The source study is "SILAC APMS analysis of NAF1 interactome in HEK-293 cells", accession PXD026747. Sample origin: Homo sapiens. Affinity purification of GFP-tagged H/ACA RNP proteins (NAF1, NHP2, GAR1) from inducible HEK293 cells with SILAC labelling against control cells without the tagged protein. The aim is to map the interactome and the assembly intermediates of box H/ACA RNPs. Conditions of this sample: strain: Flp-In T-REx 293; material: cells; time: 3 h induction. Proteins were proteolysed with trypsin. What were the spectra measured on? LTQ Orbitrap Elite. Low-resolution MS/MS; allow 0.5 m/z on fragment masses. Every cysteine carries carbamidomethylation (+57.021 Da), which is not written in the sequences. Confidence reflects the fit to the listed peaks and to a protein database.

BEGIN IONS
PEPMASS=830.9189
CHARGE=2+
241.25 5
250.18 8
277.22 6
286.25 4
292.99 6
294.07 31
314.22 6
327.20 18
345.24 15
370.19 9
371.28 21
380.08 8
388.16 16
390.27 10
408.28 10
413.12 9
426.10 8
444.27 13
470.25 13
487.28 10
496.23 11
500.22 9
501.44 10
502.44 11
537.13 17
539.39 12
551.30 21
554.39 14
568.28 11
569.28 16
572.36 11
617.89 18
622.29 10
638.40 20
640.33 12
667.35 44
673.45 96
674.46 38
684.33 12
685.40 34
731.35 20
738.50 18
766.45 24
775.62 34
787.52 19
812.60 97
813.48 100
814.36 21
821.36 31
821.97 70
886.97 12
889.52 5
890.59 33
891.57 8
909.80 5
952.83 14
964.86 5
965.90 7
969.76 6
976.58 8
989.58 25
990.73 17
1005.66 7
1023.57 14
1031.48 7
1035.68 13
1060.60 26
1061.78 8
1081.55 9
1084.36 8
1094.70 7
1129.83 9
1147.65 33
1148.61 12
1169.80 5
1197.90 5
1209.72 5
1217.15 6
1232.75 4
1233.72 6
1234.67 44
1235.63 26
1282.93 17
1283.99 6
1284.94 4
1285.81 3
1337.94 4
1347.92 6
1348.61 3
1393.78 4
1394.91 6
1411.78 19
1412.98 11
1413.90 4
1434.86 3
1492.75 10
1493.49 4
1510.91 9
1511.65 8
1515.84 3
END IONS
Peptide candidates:
1. EALLSSAVDHGSDEVK[+4.0251], very high
Modifications: a SILAC label on K16
Molecular formula: C69H109[2H]4N19O28
Calculated monoisotopic mass: 1659.8254 Da
Intensity explained: 30%
Cleavages seen: 11 of 15
Organism: Homo sapiens
Order not shown by the fragments: A2-L3, G11-E14
Labelled peaks: 250.18 y2; 286.25 a3; 314.22 b3; 617.89 y12^2; 638.40 y6; 766.45 y15^2; 775.62 y7; 821.97 p-H2O^2; 890.59 y8; 891.57 y8 M+1; 989.58 y9; 990.73 y9 M+1; 1005.66 b10-H2O; 1023.57 b10; 1060.60 y10; 1061.78 y10 M+1; 1147.65 y11; 1148.61 y11 M+1; 1234.67 y12; 1235.63 y12 M+1; 1393.78 b14-H2O; 1411.78 b14; 1412.98 b14 M+1; 1492.75 b15-H2O; 1510.91 b15